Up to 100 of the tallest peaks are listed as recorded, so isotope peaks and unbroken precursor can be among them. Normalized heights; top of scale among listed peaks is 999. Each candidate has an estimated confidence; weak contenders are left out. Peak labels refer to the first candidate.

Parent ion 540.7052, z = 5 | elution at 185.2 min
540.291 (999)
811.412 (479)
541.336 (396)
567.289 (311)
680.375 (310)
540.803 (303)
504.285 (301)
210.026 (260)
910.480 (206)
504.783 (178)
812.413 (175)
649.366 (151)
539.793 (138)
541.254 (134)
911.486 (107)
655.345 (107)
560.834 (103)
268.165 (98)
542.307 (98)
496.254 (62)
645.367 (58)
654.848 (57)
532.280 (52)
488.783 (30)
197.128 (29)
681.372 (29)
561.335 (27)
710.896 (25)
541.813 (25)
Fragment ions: y4 (532.280) | y5 +L (645.367) | y8^2 +FAI (488.783) | b6 (655.345) | b9^2 +RPV (504.285) | b10^2 +L (560.834) | b5-NH3 (567.289) | b9^2 13C (504.783) | b10^2 13C (561.335)
ID: RNEALARPVLTSSNTLFAILDNKR
Estimated probability: 90%
Molecular formula: C117H199N37O36; Precursor error: +0.7 ppm; Intensity explained: 22%; Backbone bonds with an ion: 6 of 23; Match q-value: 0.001; Taxon: Pseudomonas putida; Precursor neutral mass: 2698.490 Da; Order not fixed by the main ion series: R1-A6, R7-V9, T11-L16, F17-I19, D21-R24

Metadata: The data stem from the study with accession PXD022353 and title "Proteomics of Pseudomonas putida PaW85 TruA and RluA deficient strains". The specimen is from Pseudomonas putida KT2440. Experimental condition: strain: PaW85 (KT2440 isogenic); material: whole cells; genotype: truA deletion; medium: M9 glucose + casamino acids; time: mid-log phase. Protease used: trypsin. Instrument | LTQ Orbitrap XL.